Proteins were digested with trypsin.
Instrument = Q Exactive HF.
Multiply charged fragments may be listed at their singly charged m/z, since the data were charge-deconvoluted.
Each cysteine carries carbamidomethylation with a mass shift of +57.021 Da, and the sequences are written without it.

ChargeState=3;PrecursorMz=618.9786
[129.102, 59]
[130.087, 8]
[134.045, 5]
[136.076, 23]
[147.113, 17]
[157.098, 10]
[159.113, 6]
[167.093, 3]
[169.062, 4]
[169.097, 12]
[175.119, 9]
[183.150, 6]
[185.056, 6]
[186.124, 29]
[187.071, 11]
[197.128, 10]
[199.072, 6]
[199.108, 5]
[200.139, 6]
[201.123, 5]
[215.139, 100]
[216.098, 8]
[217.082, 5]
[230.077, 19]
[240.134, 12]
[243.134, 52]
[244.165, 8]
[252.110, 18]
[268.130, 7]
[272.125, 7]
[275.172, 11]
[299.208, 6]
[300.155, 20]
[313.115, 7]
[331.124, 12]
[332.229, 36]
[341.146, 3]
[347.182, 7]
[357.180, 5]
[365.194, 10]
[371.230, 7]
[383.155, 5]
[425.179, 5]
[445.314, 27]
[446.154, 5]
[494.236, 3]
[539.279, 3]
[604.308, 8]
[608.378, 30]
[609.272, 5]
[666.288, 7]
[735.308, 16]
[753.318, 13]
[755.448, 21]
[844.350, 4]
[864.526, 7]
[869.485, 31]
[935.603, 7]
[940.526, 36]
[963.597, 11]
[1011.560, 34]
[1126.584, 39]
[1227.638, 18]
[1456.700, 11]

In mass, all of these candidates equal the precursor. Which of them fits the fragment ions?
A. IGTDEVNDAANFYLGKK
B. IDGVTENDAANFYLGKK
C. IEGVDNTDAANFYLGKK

The answer is C, IEGVDNTDAANFYLGKK. Ion matches (b and y): 9 for A, 9 for B and 13 for C.

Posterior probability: 99%
Annotation:
147.113	y1
332.229	y3
445.314	y4
608.378	y5
755.448	y6
869.485	y7
940.526	y8
1011.560	y9
1126.584	y10
1227.638	y11
1456.700	y13
243.134	b2
300.155	b3
129.102	y1-H2O
130.087	y1-NH3
215.139	a2
157.098	int. GV
169.062	int. EG-H2O
186.124	int. GK
187.071	int. EG
199.072	int. TD-H2O
216.098	int. NT
217.082	int. TD
230.077	int. DN
272.125	int. GVD
299.208	int. LGK
313.115	int. DNT-H2O
331.124	int. DNT
425.179	int. NFY
446.154	int. DNTD
136.076	immonium Y